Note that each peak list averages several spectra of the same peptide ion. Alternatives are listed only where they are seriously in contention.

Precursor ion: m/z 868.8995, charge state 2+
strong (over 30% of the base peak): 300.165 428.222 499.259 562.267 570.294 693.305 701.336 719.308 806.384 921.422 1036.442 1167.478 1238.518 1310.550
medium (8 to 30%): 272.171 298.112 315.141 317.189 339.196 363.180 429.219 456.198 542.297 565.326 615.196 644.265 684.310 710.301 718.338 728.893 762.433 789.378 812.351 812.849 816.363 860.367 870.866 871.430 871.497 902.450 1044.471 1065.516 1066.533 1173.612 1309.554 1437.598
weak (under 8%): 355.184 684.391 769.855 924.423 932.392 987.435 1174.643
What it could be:
1. IWQAAMDDLMAQGMR 0.99
Modifications: none | Chemical formula: C73H117N21O22S3 | Intensity explained: 71% | Bond coverage: 11 of 14 | Residues the ladder does not order: A11-Q12, G13-R15
Assignments: b3 (428.222); y10 (1167.478); y13²⁺ (719.308); b4 (499.259); y9 (1036.442); y11 (1238.518); y6 (693.305); b5 (570.294); y5 (562.267); y7 (806.384); b2 (300.165); b6 (701.336); y8 (921.422); a2 (272.171); y12 (1309.554); y13 (1437.598); y13-H2O²⁺ (710.301); y7-NH3 (789.378); y3 (363.180); b3 13C (429.219); precursor-NH3²⁺ (860.367); internal WQ (315.141); b7 (816.363); a5 (542.297); b6-NH3 (684.310); b9 (1044.471); y14²⁺ (812.351)

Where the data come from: The sample material stems from Zea mays. Fragmentation method: CID.